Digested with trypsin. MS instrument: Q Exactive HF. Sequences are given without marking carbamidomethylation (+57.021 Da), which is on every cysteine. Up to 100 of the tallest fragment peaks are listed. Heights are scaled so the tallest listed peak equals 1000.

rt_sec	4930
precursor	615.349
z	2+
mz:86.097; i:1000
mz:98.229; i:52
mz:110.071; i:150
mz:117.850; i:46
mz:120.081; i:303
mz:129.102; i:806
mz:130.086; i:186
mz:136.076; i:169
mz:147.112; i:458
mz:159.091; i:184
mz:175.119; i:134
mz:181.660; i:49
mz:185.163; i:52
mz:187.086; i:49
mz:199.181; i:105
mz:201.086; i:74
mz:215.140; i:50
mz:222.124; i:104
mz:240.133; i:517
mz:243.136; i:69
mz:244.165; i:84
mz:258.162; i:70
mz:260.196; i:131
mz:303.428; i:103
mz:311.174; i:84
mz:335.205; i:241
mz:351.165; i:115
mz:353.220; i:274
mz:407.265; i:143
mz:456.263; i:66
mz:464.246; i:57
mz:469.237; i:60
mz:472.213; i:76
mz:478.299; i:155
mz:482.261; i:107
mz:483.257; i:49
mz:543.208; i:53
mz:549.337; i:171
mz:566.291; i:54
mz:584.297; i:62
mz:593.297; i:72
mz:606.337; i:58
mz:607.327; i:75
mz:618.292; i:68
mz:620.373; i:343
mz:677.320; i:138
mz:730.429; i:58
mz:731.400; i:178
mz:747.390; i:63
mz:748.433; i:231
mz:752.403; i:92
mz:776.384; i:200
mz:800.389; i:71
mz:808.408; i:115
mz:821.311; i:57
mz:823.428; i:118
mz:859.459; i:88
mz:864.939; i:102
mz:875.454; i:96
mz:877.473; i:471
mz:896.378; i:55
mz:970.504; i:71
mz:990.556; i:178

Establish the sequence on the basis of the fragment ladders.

Precursor at m/z 615.349 and 2+, hence neutral mass 1228.683 Da.

In the y series, reading runs from the C-terminus and begins at water plus a proton (19.018):
y1 147.112: +128.094 = K
y2 260.196: +113.084 = L/I
y3 407.265: +147.069 = F
y4 478.299: +71.034 = A
y5 549.337: +71.038 = A
y6 620.373: +71.036 = A
y7 748.433: +128.060 = Q
y8 877.473: +129.040 = E
y9 990.556: +113.083 = L/I
What remains between the final y ion and the whole peptide (MH+)? 239.13 = a gap, left open

The b series is read from the N-terminus and starts from a proton (1.007):
b? 240.133: +239.126 = a gap, left open
b? 353.220: +113.087 = L/I
b? 482.261: +129.041 = E
b? 752.403: +270.142 = a gap that fits N + R (order open)
b? 823.428: +71.025 = A
b? 970.504: +147.076 = F
Last b -> MH+ - H2O (whole peptide): 241.18 = a gap that fits K + L/I (order open)

What the steps support is {239.126}LEQAAAFLK; they leave the rest open. Any L could be I.

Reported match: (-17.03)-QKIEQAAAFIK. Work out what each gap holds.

239.126: (-17.03)-QK, 239.127 by calculation
Its calculated mass is 1228.682 Da, and the precursor gives 1228.683.

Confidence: confident
What each peak is: 86.097 is imm. L/I, 120.081 is imm. F, 129.102 is y1-H2O, 130.086 is y1-NH3, 147.112 is y1, 222.124 is b2-H2O, 240.133 is b2, 260.196 is y2, 335.205 is b3-H2O, 353.220 is b3, 407.265 is y3, 464.246 is b4-H2O, 478.299 is y4, 482.261 is b4, 549.337 is y5, 593.297 is b5-NH3, 606.337 is precursor-H2O 2+, 620.373 is y6, 731.400 is y7-NH3, 748.433 is y7, 752.403 is b7, 823.428 is b8, 859.459 is y8-H2O, 877.473 is y8, 970.504 is b9, 990.556 is y9
Looks chimeric with: GIWVVGTDASAR (2+), giving 175.119 is y1, 456.263 is b4, 677.320 is y7, 776.384 is y8, 875.454 is y9